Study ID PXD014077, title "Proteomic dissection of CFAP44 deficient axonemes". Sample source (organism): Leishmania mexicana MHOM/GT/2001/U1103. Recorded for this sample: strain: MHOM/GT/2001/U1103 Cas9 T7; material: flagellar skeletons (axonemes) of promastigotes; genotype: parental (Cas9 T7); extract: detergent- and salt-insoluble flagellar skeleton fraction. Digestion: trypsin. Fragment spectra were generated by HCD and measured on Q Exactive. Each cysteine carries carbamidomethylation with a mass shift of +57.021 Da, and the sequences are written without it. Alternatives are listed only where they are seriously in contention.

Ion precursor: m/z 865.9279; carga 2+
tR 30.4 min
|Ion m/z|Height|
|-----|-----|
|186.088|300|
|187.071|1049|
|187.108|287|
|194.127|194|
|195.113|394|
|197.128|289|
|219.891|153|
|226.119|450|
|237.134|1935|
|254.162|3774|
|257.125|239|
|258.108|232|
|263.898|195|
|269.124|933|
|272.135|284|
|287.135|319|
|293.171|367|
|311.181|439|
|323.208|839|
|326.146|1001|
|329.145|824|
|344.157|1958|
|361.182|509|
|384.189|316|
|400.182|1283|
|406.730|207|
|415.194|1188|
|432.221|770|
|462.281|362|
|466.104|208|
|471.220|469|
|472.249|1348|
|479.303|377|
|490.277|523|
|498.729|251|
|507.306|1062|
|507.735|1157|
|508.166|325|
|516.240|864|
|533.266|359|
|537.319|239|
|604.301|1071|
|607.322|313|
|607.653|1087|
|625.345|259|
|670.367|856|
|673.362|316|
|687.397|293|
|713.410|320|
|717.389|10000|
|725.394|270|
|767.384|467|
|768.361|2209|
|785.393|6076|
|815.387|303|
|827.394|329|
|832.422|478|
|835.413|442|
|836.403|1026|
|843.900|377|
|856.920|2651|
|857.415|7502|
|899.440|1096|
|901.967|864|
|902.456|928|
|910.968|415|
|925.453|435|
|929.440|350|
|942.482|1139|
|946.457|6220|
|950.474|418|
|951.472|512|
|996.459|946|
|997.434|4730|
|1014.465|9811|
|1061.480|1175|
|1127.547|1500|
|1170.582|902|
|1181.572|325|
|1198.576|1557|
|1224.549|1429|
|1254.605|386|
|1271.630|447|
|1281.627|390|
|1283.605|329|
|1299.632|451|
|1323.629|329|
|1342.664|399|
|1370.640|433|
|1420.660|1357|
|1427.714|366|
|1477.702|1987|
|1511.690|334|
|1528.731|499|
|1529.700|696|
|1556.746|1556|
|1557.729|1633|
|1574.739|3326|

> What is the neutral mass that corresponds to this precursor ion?
Evaluating 2 × (m/z − 1.00728) gives 1729.841 Da.

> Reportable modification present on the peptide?
No, nothing to report.

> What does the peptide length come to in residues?
16 residues.

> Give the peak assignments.
mz,ion
361.182,y3 +GER
432.221,y4 +A
533.266,y5 +T
604.301,y6 +A
717.389,y7 +I
832.422,y8 +D
946.457,y9 +N
1061.480,y10 +D
1224.549,y11 +Y
1323.629,y12 +V
1420.660,y13 +P
1477.702,y14 +G
1574.739,y15 +P
254.162,b2 +RP
311.181,b3 +G
507.306,b5 +PV
670.367,b6 +Y
785.393,b7 +D
899.440,b8 +N
1014.465,b9 +D
507.735,b9^2
1127.547,b10 +I
1198.576,b11 +A
1299.632,b12 +T
1427.714,b14 +AG
1556.746,b15 +E
287.135,y2-17
344.157,y3-17
415.194,y4-17
516.240,y5-17
815.387,y8-17
929.440,y9-17
1557.729,y15-17
237.134,b2-17
293.171,b3-18
490.277,b5-17
767.384,b7-18
768.361,b7-17
996.459,b9-18
997.434,b9-17
498.729,b9-18^2
1181.572,b11-17
1281.627,b12-18
1170.582,a11
1271.630,a12
1528.731,a15
856.920,prec-18^2
857.415,prec-17^2
187.071,internal GE
197.128,internal PV
258.108,internal AGE
508.166,internal YDND

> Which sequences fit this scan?
RPGPVYDNDIATAGER
Match confidence: confident

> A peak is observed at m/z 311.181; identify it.
It is b3 at m/z 311.181: the first 3 residues (RPG), charge 1+.

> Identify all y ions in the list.
y3, y4, y5, y6, y7, y8, y9, y10, y11, y12, y13, y14 and y15.

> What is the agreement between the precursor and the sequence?
The error is +1.7 ppm relative to the theoretical m/z of 865.9265.

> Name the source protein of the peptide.
Uncharacterized protein (LMXM_19_0520, E9AS04), residues 142 to 157.